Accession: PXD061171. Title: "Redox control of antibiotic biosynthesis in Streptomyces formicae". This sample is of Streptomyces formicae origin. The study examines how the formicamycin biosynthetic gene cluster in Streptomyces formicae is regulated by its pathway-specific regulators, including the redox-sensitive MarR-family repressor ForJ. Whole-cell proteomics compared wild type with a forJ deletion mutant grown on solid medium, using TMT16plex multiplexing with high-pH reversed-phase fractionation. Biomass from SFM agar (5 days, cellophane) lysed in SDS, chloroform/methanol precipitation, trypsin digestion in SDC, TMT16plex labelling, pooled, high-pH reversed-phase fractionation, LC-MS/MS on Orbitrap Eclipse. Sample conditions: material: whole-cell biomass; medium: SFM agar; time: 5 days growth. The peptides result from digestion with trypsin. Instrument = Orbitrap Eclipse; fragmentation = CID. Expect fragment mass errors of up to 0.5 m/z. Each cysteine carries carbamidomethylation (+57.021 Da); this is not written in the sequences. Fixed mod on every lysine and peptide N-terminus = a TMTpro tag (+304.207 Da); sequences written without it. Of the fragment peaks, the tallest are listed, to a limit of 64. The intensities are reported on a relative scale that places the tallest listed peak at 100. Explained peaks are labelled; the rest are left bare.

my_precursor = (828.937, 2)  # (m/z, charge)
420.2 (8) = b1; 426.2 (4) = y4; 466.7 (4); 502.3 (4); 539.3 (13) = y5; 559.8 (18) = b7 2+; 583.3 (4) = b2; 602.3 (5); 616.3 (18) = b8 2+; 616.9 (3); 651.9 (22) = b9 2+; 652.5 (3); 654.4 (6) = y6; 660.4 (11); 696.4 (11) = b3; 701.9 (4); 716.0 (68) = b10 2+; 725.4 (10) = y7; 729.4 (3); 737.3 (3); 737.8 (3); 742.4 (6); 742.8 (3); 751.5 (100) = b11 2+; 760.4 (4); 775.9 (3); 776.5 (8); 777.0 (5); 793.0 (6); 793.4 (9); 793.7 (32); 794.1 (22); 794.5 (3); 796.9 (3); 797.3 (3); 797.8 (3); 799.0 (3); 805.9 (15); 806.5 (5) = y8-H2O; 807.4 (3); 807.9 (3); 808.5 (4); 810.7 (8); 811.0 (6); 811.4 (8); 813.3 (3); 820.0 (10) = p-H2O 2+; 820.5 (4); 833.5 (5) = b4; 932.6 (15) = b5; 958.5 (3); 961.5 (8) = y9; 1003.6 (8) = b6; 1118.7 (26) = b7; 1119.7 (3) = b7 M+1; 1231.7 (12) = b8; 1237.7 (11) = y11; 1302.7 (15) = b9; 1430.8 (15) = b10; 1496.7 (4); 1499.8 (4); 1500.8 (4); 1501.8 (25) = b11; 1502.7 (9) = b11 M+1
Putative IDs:
1. DYIHVADLAQAH, probability 0.99
Elemental formula: C68[13C]7H114N18[15N]2O22 | Theoretical neutral mass: 1655.8592 Da | Bonds covered: 11 of 11 | Protein: UDP-glucose 4-epimerase (KY5_0697c, A0A291Q2J6) | Protein positions: 218-229 | Taxon: Streptomyces formicae | Order taken from the database: none